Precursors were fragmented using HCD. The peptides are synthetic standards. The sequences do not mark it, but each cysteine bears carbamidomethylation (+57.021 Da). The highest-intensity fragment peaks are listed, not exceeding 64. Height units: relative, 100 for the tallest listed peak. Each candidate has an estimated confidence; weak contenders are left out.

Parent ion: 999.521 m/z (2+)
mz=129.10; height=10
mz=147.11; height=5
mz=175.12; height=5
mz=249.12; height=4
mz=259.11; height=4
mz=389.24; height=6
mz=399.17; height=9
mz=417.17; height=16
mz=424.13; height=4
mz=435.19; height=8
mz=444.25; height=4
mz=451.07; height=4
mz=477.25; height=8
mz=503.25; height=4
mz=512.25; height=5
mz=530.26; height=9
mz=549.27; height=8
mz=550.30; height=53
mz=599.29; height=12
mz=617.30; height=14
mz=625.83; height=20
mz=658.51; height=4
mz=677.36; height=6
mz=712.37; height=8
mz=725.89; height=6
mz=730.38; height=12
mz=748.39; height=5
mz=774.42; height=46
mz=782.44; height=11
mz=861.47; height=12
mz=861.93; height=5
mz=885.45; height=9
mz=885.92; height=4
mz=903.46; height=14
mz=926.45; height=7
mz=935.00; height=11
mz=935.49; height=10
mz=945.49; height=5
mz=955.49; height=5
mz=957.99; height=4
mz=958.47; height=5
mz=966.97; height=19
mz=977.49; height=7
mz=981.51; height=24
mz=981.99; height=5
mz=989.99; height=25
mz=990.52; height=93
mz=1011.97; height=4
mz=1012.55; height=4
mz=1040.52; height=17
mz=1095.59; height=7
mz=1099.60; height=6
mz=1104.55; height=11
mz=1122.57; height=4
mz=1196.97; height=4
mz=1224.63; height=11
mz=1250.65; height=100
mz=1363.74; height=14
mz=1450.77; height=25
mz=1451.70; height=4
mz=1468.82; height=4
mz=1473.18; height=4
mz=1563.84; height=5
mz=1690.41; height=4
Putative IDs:
* EFGTLSLPIHEPKCLEK (near certain)
Modified residues: only the fixed ones
Formula: C90H144N22O27S
Monoisotopic mass: 1997.0292 Da
Matched intensity: 64%
Cleavages seen: 13 of 16
Observed mass: 1997.027 Da
Annotation: y1-H2O at 129.10; y1 at 147.11; a2 at 249.12; b2-H2O at 259.11; y3 at 389.24; b4-H2O at 417.17; b4 at 435.19; y8-NH3(2+) at 512.25; b5-H2O at 530.26; y4 at 549.27; b6-H2O at 617.30; y10(2+) at 625.83; y5 at 677.36; y12(2+) at 725.89; b7-H2O at 730.38; b7 at 748.39; y6 at 774.42; y13(2+) at 782.44; y15(2+) at 861.47; y7-H2O at 885.45; y7 at 903.46; y16(2+) at 935.00; precursor-H2O(2+) at 990.52; y8 at 1040.52; b10 at 1095.59; b11 at 1224.63; y10 at 1250.65; y11 at 1363.74; y12 at 1450.77; y13 at 1563.84